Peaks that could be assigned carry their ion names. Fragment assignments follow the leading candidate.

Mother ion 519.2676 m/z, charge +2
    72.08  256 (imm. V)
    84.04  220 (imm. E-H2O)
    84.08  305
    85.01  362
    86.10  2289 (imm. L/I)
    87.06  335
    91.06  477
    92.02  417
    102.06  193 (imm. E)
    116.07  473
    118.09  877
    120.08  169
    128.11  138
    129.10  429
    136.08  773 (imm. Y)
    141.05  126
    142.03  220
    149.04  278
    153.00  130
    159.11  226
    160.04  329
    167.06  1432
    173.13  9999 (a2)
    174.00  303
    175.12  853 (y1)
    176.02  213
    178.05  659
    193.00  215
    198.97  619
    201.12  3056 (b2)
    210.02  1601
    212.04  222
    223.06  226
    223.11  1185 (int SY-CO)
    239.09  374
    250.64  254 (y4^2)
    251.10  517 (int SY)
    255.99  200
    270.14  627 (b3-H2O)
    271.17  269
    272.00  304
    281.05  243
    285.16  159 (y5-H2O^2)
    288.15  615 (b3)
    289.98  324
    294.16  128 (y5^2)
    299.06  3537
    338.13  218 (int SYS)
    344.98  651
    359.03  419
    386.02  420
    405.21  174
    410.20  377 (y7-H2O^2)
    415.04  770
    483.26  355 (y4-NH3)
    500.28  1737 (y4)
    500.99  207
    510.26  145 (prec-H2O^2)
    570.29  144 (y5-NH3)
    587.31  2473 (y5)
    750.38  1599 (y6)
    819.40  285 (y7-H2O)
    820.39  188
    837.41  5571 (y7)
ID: SLSYSPVER (0.99)
Modified residues: none | Molecular formula: C45H72N12O16 | Calculated monoisotopic mass: 1036.5189 Da | Precursor mass error: +1.7 ppm | Explained intensity: 64% | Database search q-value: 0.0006 | Neutral mass: 1036.521 Da

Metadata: Organisms in this study: Homo sapiens and Mus musculus. Cleavage enzyme: trypsin. Tandem mass spectra were obtained on Q Exactive.